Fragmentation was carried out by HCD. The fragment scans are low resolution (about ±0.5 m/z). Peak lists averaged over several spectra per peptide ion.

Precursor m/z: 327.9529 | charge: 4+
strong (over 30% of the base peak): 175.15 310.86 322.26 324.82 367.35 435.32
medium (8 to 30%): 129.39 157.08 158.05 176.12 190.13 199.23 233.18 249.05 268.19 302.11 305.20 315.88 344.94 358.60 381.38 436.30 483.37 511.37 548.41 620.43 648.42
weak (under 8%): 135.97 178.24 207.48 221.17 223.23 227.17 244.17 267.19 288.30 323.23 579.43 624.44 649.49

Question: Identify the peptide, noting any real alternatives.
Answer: RKPEHIIIFR
Confidence in the match: secure

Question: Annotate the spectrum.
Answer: 175.15 (y1), 322.26 (y2), 435.32 (y3), 548.41 (y4), 511.37 (b4), 648.42 (b5), 324.82 (b5^2), 381.38 (b6^2), 157.08 (y1-H2O), 305.20 (y2-NH3), 268.19 (b2-NH3), 315.88 (b5-H2O^2), 483.37 (a4), 436.30 (y3 isotope), 649.49 (b5 isotope)

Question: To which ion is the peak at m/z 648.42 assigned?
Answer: The signal at m/z 648.42 corresponds to b5, namely the first 5 residues (RKPEH), charge 1+.